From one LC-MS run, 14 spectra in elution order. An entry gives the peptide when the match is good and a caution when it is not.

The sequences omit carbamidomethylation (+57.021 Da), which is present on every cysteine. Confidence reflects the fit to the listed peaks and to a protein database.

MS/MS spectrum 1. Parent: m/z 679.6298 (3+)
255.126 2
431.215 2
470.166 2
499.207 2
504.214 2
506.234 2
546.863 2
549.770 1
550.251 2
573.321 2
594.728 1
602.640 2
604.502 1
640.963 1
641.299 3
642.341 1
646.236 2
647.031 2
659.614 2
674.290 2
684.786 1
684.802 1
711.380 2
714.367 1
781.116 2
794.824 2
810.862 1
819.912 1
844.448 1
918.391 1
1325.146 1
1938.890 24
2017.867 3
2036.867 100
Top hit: TTVEERKS[Phospho]SEAS[Phospho]PTAQR [very weak, 25%] or TTVEERKSSEAS[Phospho]PT[Phospho]AQR [very weak, 10%] or TTVEERKSS[Phospho]EAS[Phospho]PTAQR [very weak, 10%] or TTVEERKS[Phospho]SEASPT[Phospho]AQR [very weak, 5%]
Positional isomers that this scan does not fully resolve.
Matched peaks, assuming the first: 431.215 = b(4)+; 506.234 = b(8)++; 794.824 = y(13)-H2O++; 844.448 = b(7)+; 2036.867 = precursor+

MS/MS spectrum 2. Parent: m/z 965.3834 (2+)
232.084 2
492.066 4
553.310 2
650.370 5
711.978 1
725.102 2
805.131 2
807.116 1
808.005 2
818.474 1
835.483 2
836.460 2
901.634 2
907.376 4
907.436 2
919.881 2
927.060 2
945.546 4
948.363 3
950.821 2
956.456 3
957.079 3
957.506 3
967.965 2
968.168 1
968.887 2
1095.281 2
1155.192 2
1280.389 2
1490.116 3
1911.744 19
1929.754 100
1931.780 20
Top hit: EQCCY[Phospho]NCGKPGHLAR [weak, 60%]
Matched peaks: 553.310 = y(5)+; 650.370 = y(6)+; 818.474 = y(8)-NH3+; 835.483 = y(8)+; 1095.281 = b(7)+; 1280.389 = b(9)+; 1929.754 = precursor+

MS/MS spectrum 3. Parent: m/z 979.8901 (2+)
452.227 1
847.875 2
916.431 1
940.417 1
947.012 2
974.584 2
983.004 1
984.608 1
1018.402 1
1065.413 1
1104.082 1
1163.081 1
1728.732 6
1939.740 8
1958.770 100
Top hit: DDYPSRGY[Phospho]SDRDGYGR [very weak, 25%] or DDY[Phospho]PSRGYSDRDGYGR [very weak, 20%] or DDYPSRGYS[Phospho]DRDGYGR [very weak, 5%] or DDYPS[Phospho]RGYSDRDGYGR [very weak, 5%]
Positional isomers that this scan does not fully resolve.
Matched peaks, assuming the first: 452.227 = y(4)+; 1728.732 = y(14)+; 1958.770 = precursor+

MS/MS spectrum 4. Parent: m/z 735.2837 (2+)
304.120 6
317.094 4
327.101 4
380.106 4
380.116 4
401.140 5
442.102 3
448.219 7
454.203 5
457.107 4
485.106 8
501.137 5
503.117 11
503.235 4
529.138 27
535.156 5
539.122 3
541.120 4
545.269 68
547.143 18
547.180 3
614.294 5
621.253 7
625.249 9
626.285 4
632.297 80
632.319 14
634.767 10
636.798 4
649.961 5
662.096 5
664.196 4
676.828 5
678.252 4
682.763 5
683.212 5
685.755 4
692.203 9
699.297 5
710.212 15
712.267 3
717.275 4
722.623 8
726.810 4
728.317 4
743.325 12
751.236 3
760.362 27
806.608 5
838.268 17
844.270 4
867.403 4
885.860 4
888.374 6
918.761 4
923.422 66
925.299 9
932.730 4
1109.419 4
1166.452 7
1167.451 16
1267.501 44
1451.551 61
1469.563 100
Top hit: SDTY[Phospho]YQSPTGDR [very strong, 99%]
Mods: phosphorylation on Y4; Intensity explained: 65%
Matched peaks: 448.219 = y(4)+; 529.138 = b(4)-H2O+; 535.156 = int Y[Phospho]YQ; 545.269 = y(5)+; 547.143 = b(4)+; 614.294 = y(6)-H2O+; 625.249 = y(10)-H2O++; 632.297 = y(6)+; 682.763 = y(11)-H2O++; 692.203 = b(5)-H2O+; 710.212 = b(5)+; 743.325 = y(7)-NH3+; 760.362 = y(7)+; 838.268 = b(6)+; 923.422 = y(8)+; 925.299 = b(7)+; 1166.452 = y(9)+; 1267.501 = y(10)+; 1469.563 = precursor+

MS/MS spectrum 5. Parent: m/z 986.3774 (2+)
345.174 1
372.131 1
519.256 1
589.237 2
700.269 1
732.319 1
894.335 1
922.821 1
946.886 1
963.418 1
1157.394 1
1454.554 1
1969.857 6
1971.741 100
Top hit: DCEYCQYHVQAQY[Phospho]K [weak, 60%]
Matched peaks: 372.131 = y(2)-H2O+; 589.237 = y(4)+; 700.269 = y(5)-NH3+; 1454.554 = b(11)+; 1971.741 = precursor+

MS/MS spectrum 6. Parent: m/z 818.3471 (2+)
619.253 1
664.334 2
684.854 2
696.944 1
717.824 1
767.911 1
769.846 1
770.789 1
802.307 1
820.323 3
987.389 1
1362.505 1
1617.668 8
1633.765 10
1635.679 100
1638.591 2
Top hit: EY[Phospho]RDAQEFGADVR [weak, 60%]
Matched peaks: 664.334 = y(6)+; 1362.505 = b(11)+; 1635.679 = precursor+

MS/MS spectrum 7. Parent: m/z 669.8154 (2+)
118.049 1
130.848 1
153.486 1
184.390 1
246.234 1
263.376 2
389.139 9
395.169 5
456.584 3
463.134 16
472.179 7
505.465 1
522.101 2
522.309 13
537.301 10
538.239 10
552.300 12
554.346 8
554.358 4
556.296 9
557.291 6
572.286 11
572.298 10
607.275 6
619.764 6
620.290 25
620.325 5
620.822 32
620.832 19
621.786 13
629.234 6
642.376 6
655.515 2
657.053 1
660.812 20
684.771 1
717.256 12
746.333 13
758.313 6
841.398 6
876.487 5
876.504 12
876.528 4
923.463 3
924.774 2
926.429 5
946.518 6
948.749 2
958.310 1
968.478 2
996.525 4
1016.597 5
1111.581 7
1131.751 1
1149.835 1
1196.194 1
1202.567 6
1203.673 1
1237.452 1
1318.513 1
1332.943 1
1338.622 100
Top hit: HS[Phospho]ASPVVFTSAR [weak, 50%] or HSAS[Phospho]PVVFTSAR [weak, 40%]
Positional isomers that this scan does not fully resolve.
Matched peaks, assuming the first: 463.134 = b(4)+; 538.239 = b(10)-H2O++; 552.300 = y(11)-H3PO4++; 620.822 = precursor-H3PO4++; 660.812 = precursor-H2O++; 758.313 = b(7)+; 876.487 = y(8)+; 946.518 = y(9)-NH3+; 1338.622 = precursor+

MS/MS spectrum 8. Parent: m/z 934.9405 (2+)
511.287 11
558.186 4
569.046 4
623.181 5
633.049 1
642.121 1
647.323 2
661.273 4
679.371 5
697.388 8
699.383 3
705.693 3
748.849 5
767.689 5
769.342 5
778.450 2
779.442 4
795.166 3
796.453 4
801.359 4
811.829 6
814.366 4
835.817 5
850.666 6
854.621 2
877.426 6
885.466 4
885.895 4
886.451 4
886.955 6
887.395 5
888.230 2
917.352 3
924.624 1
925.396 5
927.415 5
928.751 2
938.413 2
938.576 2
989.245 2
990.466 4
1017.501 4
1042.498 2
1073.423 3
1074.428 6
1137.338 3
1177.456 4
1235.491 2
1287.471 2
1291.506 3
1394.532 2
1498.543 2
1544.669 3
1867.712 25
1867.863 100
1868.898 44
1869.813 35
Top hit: APVGSVVSVPS[Phospho]QSSASSDK [very weak, 20%] or APVGSVVSVPSQSS[Phospho]ASSDK [very weak, 20%] or APVGSVVSVPSQS[Phospho]SASSDK [very weak, 15%] or APVGSVVSVPSQSSAS[Phospho]SDK [very weak, 15%]
Positional isomers that this scan does not fully resolve.
Matched peaks, assuming the first: 511.287 = b(6)+; 679.371 = b(8)-H2O+; 697.388 = b(8)+; 778.450 = b(9)-H2O+; 796.453 = b(9)+; 801.359 = y(16)++; 1042.498 = b(11)-H2O+; 1073.423 = y(10)+; 1544.669 = y(15)+

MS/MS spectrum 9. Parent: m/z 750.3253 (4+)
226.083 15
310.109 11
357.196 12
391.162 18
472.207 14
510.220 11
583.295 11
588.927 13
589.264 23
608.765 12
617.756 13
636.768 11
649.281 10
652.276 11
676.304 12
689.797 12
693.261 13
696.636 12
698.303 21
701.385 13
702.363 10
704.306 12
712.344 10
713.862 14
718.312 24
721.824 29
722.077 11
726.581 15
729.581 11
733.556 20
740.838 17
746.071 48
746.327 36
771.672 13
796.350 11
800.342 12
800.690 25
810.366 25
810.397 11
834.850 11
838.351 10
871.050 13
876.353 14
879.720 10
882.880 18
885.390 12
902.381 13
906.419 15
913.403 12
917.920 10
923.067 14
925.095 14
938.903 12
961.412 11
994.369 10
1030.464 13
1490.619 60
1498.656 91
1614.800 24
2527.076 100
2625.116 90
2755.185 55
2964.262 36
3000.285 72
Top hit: ENEVQSSHHGEPPSEEHLS[Phospho]PQSFAMK [weak, 50%] or ENEVQSSHHGEPPS[Phospho]EEHLSPQSFAMK [very weak, 5%]
Positional isomers that this scan does not fully resolve.
Matched peaks, assuming the first: 226.083 = b(2)-H2O+; 472.207 = b(4)+; 583.295 = y(5)+; 588.927 = y(15)+++; 589.264 = y(15)+++ isotope; 617.756 = b(11)++; 696.636 = y(18)+++; 746.071 = precursor-NH3++++; 746.327 = precursor-NH3++++ isotope; 800.342 = y(21)+++; 882.880 = y(15)++; 938.903 = y(16)-NH3++; 2527.076 = y(22)+; 2755.185 = y(24)+

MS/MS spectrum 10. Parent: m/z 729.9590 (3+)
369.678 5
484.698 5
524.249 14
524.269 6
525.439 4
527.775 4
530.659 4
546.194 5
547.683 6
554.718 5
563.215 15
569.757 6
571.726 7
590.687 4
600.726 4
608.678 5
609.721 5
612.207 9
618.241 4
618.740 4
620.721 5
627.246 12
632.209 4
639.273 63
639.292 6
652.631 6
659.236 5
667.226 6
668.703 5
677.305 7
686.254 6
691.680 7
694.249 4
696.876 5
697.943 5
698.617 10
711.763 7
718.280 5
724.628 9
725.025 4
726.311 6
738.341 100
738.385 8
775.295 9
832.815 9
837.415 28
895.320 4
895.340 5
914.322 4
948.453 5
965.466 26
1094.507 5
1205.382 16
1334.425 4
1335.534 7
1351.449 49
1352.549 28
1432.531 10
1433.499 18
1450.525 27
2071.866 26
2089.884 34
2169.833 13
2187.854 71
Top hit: QTRS[Phospho]SGS[Phospho]ETEQVVDFSDR [very weak, 20%] or QTRSS[Phospho]GS[Phospho]ETEQVVDFSDR [very weak, 20%] or QTRS[Phospho]S[Phospho]GSETEQVVDFSDR [very weak, 15%] or QT[Phospho]RSSGS[Phospho]ETEQVVDFSDR [very weak, 10%]
Positional isomers that this scan does not fully resolve.
Matched peaks, assuming the first: 369.678 = y(6)++; 524.249 = y(4)+; 547.683 = b(9)++; 563.215 = b(10)-H3PO4++; 612.207 = b(10)++; 627.246 = b(11)-H3PO4++; 639.273 = y(5)+; 667.226 = b(11)-H2O++; 726.311 = b(13)-H3PO4++; 738.341 = y(6)+; 775.295 = b(13)++; 832.815 = b(14)++; 837.415 = y(7)+; 895.340 = b(8)-H3PO4+; 948.453 = y(8)-NH3+; 965.466 = y(8)+; 1094.507 = y(9)+; 1205.382 = b(10)-H2O+; 1334.425 = b(11)-NH3+; 1351.449 = b(11)+; 1352.549 = b(12)-H3PO4+; 1432.531 = b(12)-H2O+; 1433.499 = b(12)-NH3+; 1450.525 = b(12)+; 2187.854 = precursor+

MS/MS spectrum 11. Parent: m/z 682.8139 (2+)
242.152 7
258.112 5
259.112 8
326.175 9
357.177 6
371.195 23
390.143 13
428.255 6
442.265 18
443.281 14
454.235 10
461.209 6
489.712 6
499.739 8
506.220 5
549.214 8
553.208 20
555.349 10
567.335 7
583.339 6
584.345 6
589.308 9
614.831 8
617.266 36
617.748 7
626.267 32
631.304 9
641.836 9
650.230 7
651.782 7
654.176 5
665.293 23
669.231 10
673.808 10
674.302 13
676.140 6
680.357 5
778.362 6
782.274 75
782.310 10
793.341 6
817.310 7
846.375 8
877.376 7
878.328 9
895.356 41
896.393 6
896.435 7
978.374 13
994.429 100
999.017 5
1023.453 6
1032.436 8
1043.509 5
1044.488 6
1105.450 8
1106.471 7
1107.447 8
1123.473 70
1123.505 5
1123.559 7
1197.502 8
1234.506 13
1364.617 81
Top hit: LQEVLNDYY[Phospho]K [strong, 90%] or LQEVLNDY[Phospho]YK [very weak, 5%]
Positional isomers that this scan does not fully resolve.
Mods: phosphorylation on Y9; Intensity explained: 64%
Matched peaks, assuming the first: 242.152 = b(2)+; 357.177 = int QEV; 371.195 = b(3)+; 390.143 = y(2)+; 553.208 = y(3)+; 555.349 = a(5)+; 583.339 = b(5)+; 617.266 = y(9)-H2O++; 617.748 = y(9)-NH3++; 626.267 = y(9)++; 650.230 = y(4)-H2O+; 673.808 = precursor-H2O++; 674.302 = precursor-NH3++; 680.357 = b(6)-NH3+; 782.274 = y(5)+; 878.328 = y(6)-NH3+; 895.356 = y(6)+; 994.429 = y(7)+; 1105.450 = y(8)-H2O+; 1123.473 = y(8)+; 1234.506 = y(9)-NH3+; 1364.617 = precursor+

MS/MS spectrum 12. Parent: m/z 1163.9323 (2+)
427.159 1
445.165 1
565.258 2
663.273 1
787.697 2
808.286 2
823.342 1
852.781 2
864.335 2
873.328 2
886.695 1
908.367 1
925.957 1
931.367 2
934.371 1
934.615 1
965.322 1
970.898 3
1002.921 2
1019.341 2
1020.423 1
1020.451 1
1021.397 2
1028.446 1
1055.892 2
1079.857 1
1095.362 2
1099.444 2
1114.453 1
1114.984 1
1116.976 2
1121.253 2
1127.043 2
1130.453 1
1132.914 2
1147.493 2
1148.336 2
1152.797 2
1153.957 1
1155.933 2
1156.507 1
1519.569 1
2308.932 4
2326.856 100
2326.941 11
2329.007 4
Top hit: HCFSCTDGY[Phospho]VLVY[Phospho]STDSR [strong, 85%]
Mods: phosphorylation on Y9 and phosphorylation on Y13; Intensity explained: 59%
Matched peaks: 427.159 = b(3)-H2O+; 445.165 = b(3)+; 565.258 = y(5)+; 808.286 = y(6)+; 965.322 = b(8)+; 1519.569 = b(12)+; 2326.856 = precursor+

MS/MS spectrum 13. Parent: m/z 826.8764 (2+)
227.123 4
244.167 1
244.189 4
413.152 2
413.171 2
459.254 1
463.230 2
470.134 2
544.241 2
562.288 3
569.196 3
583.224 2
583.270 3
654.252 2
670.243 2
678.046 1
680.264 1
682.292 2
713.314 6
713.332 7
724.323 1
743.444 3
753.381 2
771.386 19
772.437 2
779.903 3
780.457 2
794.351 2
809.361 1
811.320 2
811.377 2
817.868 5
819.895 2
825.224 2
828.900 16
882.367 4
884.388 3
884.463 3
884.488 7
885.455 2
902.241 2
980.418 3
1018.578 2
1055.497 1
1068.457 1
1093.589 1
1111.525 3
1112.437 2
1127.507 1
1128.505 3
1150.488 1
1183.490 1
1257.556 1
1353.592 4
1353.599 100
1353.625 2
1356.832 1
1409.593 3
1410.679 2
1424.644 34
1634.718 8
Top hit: VEAPEY[Phospho]IPISDDPK [strong, 90%]
Mods: phosphorylation on Y6; Intensity explained: 56%
Matched peaks: 244.167 = y(2)+; 470.134 = int PEY[Phospho]; 753.381 = y(7)-H2O+; 771.386 = y(7)+; 817.868 = precursor-H2O++; 882.367 = b(7)+; 884.463 = y(8)+; 1127.507 = y(9)+; 1353.599 = y(11)+; 1409.593 = b(12)+; 1424.644 = y(12)+

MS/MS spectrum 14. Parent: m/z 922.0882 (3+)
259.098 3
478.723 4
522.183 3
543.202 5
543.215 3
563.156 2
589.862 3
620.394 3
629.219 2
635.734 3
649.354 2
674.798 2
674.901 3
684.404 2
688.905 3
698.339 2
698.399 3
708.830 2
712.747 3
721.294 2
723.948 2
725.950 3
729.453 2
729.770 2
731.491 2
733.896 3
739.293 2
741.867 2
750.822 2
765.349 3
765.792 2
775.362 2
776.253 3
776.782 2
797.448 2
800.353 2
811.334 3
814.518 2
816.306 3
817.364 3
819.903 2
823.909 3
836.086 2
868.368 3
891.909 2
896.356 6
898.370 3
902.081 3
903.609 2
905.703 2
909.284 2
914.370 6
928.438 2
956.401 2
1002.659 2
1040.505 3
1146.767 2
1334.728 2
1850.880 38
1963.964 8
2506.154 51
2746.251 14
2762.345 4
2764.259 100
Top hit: EEPDSENIPQELLSNLGHPES[Phospho]PPR [weak, 60%]
Matched peaks: 259.098 = b(2)+; 543.202 = int PDSEN; 896.356 = b(8)-H2O+; 914.370 = b(8)+; 956.401 = y(8)+; 1850.880 = y(16)+; 1963.964 = y(17)+; 2506.154 = y(22)+; 2764.259 = precursor+

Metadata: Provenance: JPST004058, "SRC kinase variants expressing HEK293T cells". Sample source (organism): Homo sapiens. Experimental condition: strain: HEK293T; material: cell lysate; extract: TiO2 phosphopeptide enrichment. Digestion protease: trypsin.